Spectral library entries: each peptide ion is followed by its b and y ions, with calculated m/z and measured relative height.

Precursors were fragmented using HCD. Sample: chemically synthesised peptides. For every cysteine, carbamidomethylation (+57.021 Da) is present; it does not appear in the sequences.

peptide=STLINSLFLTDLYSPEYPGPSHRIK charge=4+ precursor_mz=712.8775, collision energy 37
m/z 147.113; rel_int 0.041; assignment y(1)
m/z 185.124; rel_int 0.022; assignment y(4)^3
m/z 189.087; rel_int 0.126; assignment b(2)
m/z 260.197; rel_int 0.035; assignment y(2)
m/z 302.171; rel_int 0.104; assignment b(3)
m/z 369.224; rel_int 0.022; assignment y(6)^2
m/z 397.735; rel_int 0.042; assignment y(7)^2
m/z 415.255; rel_int 0.066; assignment b(4)
m/z 416.298; rel_int 0.046; assignment y(3)
m/z 427.563; rel_int 0.047; assignment y(11)^3
m/z 446.262; rel_int 0.253; assignment y(8)^2
m/z 527.793; rel_int 0.219; assignment y(9)^2
m/z 529.298; rel_int 0.033; assignment b(5)
m/z 553.357; rel_int 0.052; assignment y(4)
m/z 592.315; rel_int 0.032; assignment y(10)^2
m/z 616.330; rel_int 0.066; assignment b(6)
m/z 640.841; rel_int 0.337; assignment y(11)^2
m/z 658.342; rel_int 0.018; assignment y(17)^3
m/z 684.357; rel_int 0.207; assignment y(12)^2
m/z 729.414; rel_int 0.039; assignment b(7)
m/z 737.442; rel_int 0.083; assignment y(6)
m/z 765.889; rel_int 0.111; assignment y(13)^2
m/z 794.463; rel_int 0.144; assignment y(7)
m/z 822.431; rel_int 0.062; assignment y(14)^2
m/z 876.483; rel_int 0.047; assignment b(8)
m/z 879.944; rel_int 0.051; assignment y(15)^2
m/z 891.516; rel_int 1.000; assignment y(8)
m/z 930.468; rel_int 0.048; assignment y(16)^2
m/z 987.010; rel_int 0.021; assignment y(17)^2
m/z 1054.579; rel_int 0.159; assignment y(9)
m/z 1183.622; rel_int 0.042; assignment y(10)
m/z 1280.675; rel_int 0.187; assignment y(11)
m/z 1367.707; rel_int 0.100; assignment y(12)
m/z 1530.770; rel_int 0.023; assignment y(13)

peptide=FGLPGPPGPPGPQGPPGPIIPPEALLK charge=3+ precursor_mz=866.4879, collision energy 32
m/z 147.113; rel_int 0.059; assignment y(1)
m/z 205.097; rel_int 0.113; assignment b(2)
m/z 260.197; rel_int 0.076; assignment y(2)
m/z 318.181; rel_int 0.062; assignment b(3)
m/z 373.281; rel_int 0.028; assignment y(3)
m/z 384.237; rel_int 0.069; assignment y(7)^2
m/z 444.318; rel_int 0.028; assignment y(4)
m/z 472.255; rel_int 0.033; assignment b(5)
m/z 569.308; rel_int 0.050; assignment b(6)
m/z 622.884; rel_int 0.031; assignment y(12)^2
m/z 666.361; rel_int 0.031; assignment b(7)
m/z 670.413; rel_int 0.084; assignment y(6)
m/z 671.411; rel_int 0.477; assignment y(13)^2
m/z 699.921; rel_int 0.045; assignment y(14)^2
m/z 723.382; rel_int 0.093; assignment b(8)
m/z 767.466; rel_int 1.000; assignment y(7)
m/z 820.435; rel_int 0.032; assignment b(9)
m/z 840.988; rel_int 0.029; assignment y(17)^2
m/z 880.550; rel_int 0.127; assignment y(8)
m/z 938.041; rel_int 0.098; assignment y(19)^2
m/z 974.509; rel_int 0.053; assignment b(11)
m/z 1063.604; rel_int 0.055; assignment y(22)^2
m/z 1090.687; rel_int 0.188; assignment y(10)
m/z 1140.641; rel_int 0.051; assignment y(24)^2
m/z 1147.708; rel_int 0.096; assignment y(11)
m/z 1199.621; rel_int 0.043; assignment b(13)
m/z 1244.761; rel_int 0.296; assignment y(12)
m/z 1256.642; rel_int 0.138; assignment b(14)
m/z 1341.814; rel_int 0.068; assignment y(13)
m/z 1398.836; rel_int 0.057; assignment y(14)

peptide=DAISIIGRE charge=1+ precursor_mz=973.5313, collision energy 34
m/z 148.060; rel_int 0.013; assignment y(1)
m/z 187.071; rel_int 0.057; assignment b(2)
m/z 300.155; rel_int 0.220; assignment b(3)
m/z 304.162; rel_int 0.042; assignment y(2)
m/z 361.183; rel_int 0.093; assignment y(3)
m/z 387.187; rel_int 0.381; assignment b(4)
m/z 474.267; rel_int 0.085; assignment y(4)
m/z 500.271; rel_int 0.136; assignment b(5)
m/z 587.351; rel_int 0.049; assignment y(5)
m/z 613.356; rel_int 0.040; assignment b(6)
m/z 670.377; rel_int 0.011; assignment b(7)
m/z 674.383; rel_int 0.051; assignment y(6)
m/z 787.467; rel_int 0.027; assignment y(7)
m/z 826.478; rel_int 0.184; assignment b(8)
m/z 858.504; rel_int 1.000; assignment y(8)

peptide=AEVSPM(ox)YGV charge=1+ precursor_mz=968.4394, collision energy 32
m/z 175.108; rel_int 0.005; assignment y(2)
m/z 201.087; rel_int 0.092; assignment b(2)
m/z 300.155; rel_int 0.065; assignment b(3)
m/z 338.171; rel_int 0.078; assignment y(3)
m/z 387.187; rel_int 0.050; assignment b(4)
m/z 484.240; rel_int 0.030; assignment b(5)
m/z 485.206; rel_int 0.100; assignment y(4)
m/z 582.259; rel_int 1.000; assignment y(5)
m/z 631.276; rel_int 0.058; assignment b(6)
m/z 669.291; rel_int 0.133; assignment y(6)
m/z 794.339; rel_int 0.036; assignment b(7)
m/z 851.360; rel_int 0.012; assignment b(8)